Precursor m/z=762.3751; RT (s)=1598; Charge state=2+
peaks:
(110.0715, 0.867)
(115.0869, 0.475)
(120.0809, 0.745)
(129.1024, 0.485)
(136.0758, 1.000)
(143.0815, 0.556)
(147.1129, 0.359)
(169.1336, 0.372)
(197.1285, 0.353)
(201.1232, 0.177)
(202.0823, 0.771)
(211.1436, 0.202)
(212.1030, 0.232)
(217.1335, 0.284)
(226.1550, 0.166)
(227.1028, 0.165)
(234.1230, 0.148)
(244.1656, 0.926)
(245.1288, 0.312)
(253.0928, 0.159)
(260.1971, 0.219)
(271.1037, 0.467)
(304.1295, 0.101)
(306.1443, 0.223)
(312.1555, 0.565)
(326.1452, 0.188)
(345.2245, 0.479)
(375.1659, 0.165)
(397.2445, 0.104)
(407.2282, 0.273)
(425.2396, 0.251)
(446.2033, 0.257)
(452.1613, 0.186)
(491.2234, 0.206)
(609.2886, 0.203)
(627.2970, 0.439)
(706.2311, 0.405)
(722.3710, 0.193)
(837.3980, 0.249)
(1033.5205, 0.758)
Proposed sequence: AASNFPVDLSDYPK 99%
Elemental formula: C69H102N16O23 | Precursor error: +3.5 ppm | Share of listed intensity explained: 74% | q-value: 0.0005 | Species: Equus caballus | Observed mass: 1522.736 Da
Assigned peaks: 136.0758 [immonium Y], 244.1656 [y2], 202.0823 [internal SN], 1033.5205 [y9], 120.0809 [immonium F], 312.1555 [internal PVD], 143.0815 [b2], 129.1024 [y1-H2O], 115.0869 [a2], 627.2970 [internal PVDLSD], 169.1336 [internal PV-CO], 147.1129 [y1], 197.1285 [internal PV], 245.1288 [internal FP], 217.1335 [internal FP-CO], 407.2282 [y3], 446.2033 [internal SNFP], 425.2396 [internal PVDL], 837.3980 [y7], 212.1030 [b3-H2O], 491.2234 [b5], 609.2886 [y5], 722.3710 [y6], 326.1452 [b4-H2O], 201.1232 [internal LS], 226.1550 [y2-H2O]

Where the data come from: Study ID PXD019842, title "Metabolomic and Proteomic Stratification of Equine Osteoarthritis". Biological source: Equus caballus. Sample details: material: synovial fluid; extract: ProteoMiner depleted. Digest: trypsin. The instrument used was Q Exactive.